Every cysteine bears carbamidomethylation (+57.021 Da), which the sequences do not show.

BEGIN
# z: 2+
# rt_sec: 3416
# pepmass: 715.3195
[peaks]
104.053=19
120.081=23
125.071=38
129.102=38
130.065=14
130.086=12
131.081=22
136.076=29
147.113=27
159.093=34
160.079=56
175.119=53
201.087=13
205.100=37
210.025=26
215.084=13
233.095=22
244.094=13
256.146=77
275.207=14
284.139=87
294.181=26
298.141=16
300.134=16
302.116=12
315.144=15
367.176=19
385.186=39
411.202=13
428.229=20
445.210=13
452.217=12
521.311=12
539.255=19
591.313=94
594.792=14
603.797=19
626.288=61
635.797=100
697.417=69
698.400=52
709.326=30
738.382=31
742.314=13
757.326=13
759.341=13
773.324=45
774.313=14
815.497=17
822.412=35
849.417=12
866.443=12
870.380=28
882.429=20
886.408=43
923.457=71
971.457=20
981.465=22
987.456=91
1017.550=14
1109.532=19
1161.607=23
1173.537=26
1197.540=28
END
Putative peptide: MTSEDQFPAEFK
How sure: secure
Modified residues: none; Molecular formula: C63H92N14O22S; Precursor error: +0.9 ppm; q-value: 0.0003; Species: Segatella baroniae; Order taken from the database: M1-T2, S3-E4, P8-E10
Annotated peaks: imm M = 104.05; imm F = 120.08; y1-H2O = 129.10; y1-NH3 = 130.09; y1 = 147.11; a2 = 205.10; b2-H2O = 215.08; b2 = 233.10; y2 = 294.18; int(PAE) = 298.14; b3-H2O = 302.12; int(FPAE) = 445.21; y5 = 591.31; y6 = 738.38; y7-NH3 = 849.42; y7 = 866.44; y8 = 981.47; y10 = 1197.54
Another precursor seems to contribute: SAPWTLM(+15.99)SSYNR/2 at m/z 714.83, with y1 = 175.12; y4 = 539.26; y5 = 626.29; y6 = 773.32; y7 = 886.41; y8 = 987.46; y9 = 1173.54

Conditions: Origin (species): Segatella baroniae B14. Sample conditions: strain: B14; material: cells; medium: M2-B. Digested with trypsin. These are HCD spectra acquired on Q Exactive HF.